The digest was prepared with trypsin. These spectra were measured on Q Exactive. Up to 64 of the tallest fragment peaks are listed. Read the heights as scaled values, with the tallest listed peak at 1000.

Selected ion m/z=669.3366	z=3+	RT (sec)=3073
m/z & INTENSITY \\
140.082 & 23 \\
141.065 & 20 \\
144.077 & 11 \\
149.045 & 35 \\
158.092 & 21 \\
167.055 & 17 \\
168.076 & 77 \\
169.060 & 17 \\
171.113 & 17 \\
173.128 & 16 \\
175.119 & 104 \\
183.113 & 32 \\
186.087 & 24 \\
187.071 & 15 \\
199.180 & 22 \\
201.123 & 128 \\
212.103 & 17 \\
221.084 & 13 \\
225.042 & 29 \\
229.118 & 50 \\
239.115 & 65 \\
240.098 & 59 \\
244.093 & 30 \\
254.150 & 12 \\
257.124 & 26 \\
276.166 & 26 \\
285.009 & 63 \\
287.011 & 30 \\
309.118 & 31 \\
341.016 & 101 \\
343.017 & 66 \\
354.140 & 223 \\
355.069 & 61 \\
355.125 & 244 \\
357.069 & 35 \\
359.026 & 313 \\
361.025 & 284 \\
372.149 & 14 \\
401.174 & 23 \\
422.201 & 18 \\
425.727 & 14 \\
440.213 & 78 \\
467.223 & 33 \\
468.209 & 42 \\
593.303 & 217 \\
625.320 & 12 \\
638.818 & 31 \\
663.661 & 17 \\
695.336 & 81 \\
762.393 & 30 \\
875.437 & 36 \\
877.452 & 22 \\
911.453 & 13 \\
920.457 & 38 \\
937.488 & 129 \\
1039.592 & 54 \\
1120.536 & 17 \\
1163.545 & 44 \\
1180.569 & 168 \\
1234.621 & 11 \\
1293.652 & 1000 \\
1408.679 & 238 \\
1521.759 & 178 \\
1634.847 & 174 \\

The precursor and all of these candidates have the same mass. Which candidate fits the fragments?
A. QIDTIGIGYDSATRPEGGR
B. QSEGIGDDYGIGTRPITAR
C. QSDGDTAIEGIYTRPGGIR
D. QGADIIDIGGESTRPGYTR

D = QGADIIDIGGESTRPGYTR. Tally of matched b and y ions: 2 for A, 1 for B, 1 for C and 14 for D.

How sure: 0.99
Peak identities:
a2	158.092
b2-H2O	168.076
b2-NH3	169.060
IG internal	171.113
y1	175.119
b2	186.087
AD internal	187.071
DI-CO internal	201.123
DI internal	229.118
b3-H2O	239.115
b3-NH3	240.098
GAD internal	244.093
b3	257.124
y2	276.166
b4-H2O	354.140
b4-NH3	355.125
b4	372.149
y3-NH3	422.201
y7++	425.727
b5-H2O	467.223
b5-NH3	468.209
y5	593.303
y12-NH3++	638.818
prec-NH3+++	663.661
b7-H2O	695.336
y16++	875.437
y8-NH3	920.457
y8	937.488
y11-NH3	1163.545
y11	1180.569
y12	1293.652
y13	1408.679
y14	1521.759
y15	1634.847